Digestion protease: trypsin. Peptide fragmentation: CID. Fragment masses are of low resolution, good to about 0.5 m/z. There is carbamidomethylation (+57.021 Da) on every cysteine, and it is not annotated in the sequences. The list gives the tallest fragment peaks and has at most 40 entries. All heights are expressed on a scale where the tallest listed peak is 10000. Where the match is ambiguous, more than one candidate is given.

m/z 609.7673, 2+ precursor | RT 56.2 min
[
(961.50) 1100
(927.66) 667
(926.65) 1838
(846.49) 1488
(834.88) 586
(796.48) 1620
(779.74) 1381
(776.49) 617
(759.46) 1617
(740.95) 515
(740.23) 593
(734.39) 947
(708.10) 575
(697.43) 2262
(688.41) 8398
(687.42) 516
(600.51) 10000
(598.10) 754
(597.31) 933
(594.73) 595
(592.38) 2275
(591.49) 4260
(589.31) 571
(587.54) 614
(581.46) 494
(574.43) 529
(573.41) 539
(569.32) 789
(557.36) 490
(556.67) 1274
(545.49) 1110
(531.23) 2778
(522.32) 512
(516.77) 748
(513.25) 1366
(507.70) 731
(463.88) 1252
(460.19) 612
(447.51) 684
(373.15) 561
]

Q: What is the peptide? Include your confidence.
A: DAADSAPSFGDR(+10.01)
Conf.: 0.99

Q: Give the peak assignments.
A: 600.51: precursor-18(2+), 688.41: y6, 591.49: y5, 531.23: b6, 697.43: b8-18, 759.46: y7, 846.49: y8, 513.25: b6-18, 961.50: y9, 516.77: y10(2+), 460.19: b5, 373.15: b4, 573.41: y5-18, 687.42: a8

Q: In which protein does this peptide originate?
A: Delta-aminolevulinic acid dehydratase (hemB, P0C1R9), residues 206 to 217; the same sequence is also encoded elsewhere (other genes: 4).

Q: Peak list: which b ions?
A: b4, b5 and b6.